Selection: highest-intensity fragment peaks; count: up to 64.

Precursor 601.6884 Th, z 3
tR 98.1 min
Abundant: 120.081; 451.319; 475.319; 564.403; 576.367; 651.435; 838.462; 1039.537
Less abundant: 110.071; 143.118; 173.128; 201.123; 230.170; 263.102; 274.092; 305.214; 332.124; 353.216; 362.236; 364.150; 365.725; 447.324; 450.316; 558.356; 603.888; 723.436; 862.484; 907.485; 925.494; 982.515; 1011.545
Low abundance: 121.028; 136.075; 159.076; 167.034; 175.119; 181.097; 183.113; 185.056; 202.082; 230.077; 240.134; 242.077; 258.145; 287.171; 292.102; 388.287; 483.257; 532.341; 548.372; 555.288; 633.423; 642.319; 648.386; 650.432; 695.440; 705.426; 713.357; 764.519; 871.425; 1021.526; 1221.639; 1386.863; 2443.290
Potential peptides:
1. [TMTpro]-GITFDSGGISIK[TMTpro]: high, 99%
Mods: a TMTpro tag on the N-terminus and a TMTpro tag on K12 | Elemental formula: C69[13C]14H137N15[15N]4O24 | Intensity explained: 80% | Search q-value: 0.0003 | Source protein: Cytosol aminopeptidase (Lap3, Q68FS4) | Location: 283-294 | Protein's organism: Rattus norvegicus | Residues whose order the peaks leave open: none
Annotated peaks: {"120.081": "immonium F", "173.128": "int IS-CO", "183.113": "int IS-H2O", "201.123": "int IS", "202.082": "int SGG", "240.134": "int GIS-H2O", "258.145": "int GIS", "263.102": "int FD", "305.214": "cleaved tag", "362.236": "b1+", "364.150": "int TFD", "447.324": "a2+", "451.319": "y1+", "475.319": "b2+", "548.372": "a3+", "558.356": "b3-H2O+", "564.403": "y2+", "576.367": "b3+", "633.423": "y3-H2O+", "651.435": "y3+", "695.440": "a4+", "705.426": "b4-H2O+", "723.436": "b4+", "764.519": "y4+", "838.462": "b5+", "907.485": "b6-H2O+", "925.494": "b6+", "982.515": "b7+", "1011.545": "a8+", "1021.526": "b8-H2O+", "1039.537": "b8+", "1221.639": "b10-H2O+"}

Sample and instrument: The specimen is from Rattus norvegicus. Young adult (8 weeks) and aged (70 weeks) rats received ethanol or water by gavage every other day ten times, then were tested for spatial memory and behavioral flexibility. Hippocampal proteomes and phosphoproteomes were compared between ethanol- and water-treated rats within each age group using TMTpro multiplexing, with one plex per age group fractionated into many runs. Hippocampus homogenized in 8 M urea/HEPES by sonication, reduced with TCEP, alkylated with iodoacetamide, trypsin digested; TMTpro labelled, fractionated, phosphopeptides enriched for phospho runs; analysed on Q Exactive HF. Conditions of this sample: material: hippocampus; time: young adult (8 weeks old at start); extract: phosphopeptide enrichment; tmt mix: ethanol gavage and water gavage rats; fraction: 3. Proteolysis: trypsin. Mass spectrometer: Q Exactive HF.